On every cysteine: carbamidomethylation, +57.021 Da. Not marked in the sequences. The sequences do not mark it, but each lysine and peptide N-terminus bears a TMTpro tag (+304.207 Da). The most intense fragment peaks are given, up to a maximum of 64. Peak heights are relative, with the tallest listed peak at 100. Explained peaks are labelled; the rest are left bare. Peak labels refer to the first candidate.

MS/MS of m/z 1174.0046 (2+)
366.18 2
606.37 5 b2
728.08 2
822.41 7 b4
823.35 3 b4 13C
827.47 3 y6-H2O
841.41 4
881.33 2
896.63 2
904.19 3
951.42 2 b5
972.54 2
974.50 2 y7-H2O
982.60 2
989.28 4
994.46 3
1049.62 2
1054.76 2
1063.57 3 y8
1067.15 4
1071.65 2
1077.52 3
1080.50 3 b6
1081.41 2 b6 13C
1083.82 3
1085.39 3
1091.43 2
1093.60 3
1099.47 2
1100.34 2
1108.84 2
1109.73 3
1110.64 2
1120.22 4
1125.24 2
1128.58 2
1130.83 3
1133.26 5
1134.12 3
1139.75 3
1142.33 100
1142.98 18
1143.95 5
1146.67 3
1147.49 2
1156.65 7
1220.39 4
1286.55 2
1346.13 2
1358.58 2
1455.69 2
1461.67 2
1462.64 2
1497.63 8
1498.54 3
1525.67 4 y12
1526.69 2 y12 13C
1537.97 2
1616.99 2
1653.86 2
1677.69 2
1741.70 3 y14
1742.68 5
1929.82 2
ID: WDTDEEGM[+15.9949]AFCFEYAR
Est. probability: 90%
Mods: oxidation on M8
Matched intensity: 13%
Bond coverage: 5 of 15
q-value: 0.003
Species: Homo sapiens
Precursor neutral mass: 2345.995 Da
Order taken from the database: W1-D2, T3-D4, G7-M8, A9-R16

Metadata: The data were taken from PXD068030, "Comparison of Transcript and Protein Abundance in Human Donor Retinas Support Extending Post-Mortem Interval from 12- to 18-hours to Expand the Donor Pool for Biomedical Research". Sample from Homo sapiens. Sample details: material: retina (macular punch inferior to fovea); mixed in multiplex: post-mortem interval 12 h and 18 h, 7 donors; fraction: high pH fraction 21% acetonitrile. Proteolysis was carried out with trypsin. Fragmentation by CID; spectra measured on Orbitrap Eclipse. MS2 resolution: low (0.5 m/z tolerance).